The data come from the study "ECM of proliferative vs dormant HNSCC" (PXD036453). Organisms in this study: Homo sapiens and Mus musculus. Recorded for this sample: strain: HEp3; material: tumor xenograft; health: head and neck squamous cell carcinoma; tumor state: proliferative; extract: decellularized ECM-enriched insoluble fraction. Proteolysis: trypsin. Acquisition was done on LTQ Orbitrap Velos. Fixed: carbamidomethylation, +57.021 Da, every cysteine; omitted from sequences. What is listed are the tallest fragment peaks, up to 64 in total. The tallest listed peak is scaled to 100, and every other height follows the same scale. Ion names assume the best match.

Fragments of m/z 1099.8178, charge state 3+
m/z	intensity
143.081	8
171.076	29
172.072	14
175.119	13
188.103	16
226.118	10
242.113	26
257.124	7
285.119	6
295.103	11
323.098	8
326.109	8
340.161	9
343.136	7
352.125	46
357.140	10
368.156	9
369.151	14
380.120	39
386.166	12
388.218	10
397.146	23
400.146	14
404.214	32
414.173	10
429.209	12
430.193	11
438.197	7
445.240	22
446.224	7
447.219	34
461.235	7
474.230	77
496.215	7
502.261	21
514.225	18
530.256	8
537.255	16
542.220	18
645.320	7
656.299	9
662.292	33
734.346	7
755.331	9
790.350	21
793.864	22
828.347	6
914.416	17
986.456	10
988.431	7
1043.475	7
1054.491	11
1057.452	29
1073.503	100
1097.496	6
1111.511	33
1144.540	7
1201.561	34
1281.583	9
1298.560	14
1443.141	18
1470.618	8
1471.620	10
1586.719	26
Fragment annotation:
175.12  y1
474.23  y4
662.29  y6
790.35  y7
1073.50  y10
537.26  y10++
1144.54  y11
1201.56  y12
1586.72  y16
793.86  y16++
914.42  y19++
172.07  b2
343.14  b4
414.17  b5
1470.62  b17
326.11  b4-NH3
397.15  b5-NH3
242.11  internal GAP[Oxidation]
257.12  internal QGA
285.12  internal P[Oxidation]GN
386.17  internal P[Oxidation]GSQ
400.15  internal P[Oxidation]GND
514.23  internal P[Oxidation]GSQGA
1471.62  b17 isotope
Suggested sequence: GNNGAP[Oxidation]GNDGAKGDTGAP[Oxidation]GAP[Oxidation]GSQGAP[Oxidation]GLQGMP[Oxidation]GER [0.30]
Observed mass: 3296.432 Da